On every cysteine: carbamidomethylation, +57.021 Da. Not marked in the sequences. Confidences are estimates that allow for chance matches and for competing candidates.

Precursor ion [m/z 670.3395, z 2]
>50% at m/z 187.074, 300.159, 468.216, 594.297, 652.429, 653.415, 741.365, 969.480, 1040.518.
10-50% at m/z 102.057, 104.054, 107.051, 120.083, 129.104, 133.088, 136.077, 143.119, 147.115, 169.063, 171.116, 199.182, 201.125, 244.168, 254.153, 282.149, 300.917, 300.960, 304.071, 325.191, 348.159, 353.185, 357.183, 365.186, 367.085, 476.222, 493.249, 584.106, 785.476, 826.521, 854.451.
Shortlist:
1) EGLADLFTQW(+31.99)K, very likely
Formula: C61H90N14O20
Precursor error: +14.1 ppm
Cleavages seen: 9 of 10
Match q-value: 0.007
Stretches of unproven order: E1-G2
Explained peaks: 102.057 a1; 120.083 imm. F; 129.104 y1-H2O; 143.119 internal-GL-CO; 147.115 y1; 169.063 b2-H2O; 171.116 internal-GL; 187.074 b2; 282.149 b3-H2O; 300.159 b3; 348.159 y2-NH3; 353.185 b4-H2O; 357.183 internal-GLAD; 365.186 y2; 468.216 b5-H2O; 476.222 y3-NH3; 493.249 y3; 594.297 y4; 741.365 y5; 854.451 y6; 969.480 y7; 1040.518 y8

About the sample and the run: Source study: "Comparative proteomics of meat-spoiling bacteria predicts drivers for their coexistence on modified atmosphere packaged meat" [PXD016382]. Protease used: trypsin. Instrument = Q Exactive HF-X; fragmentation = HCD.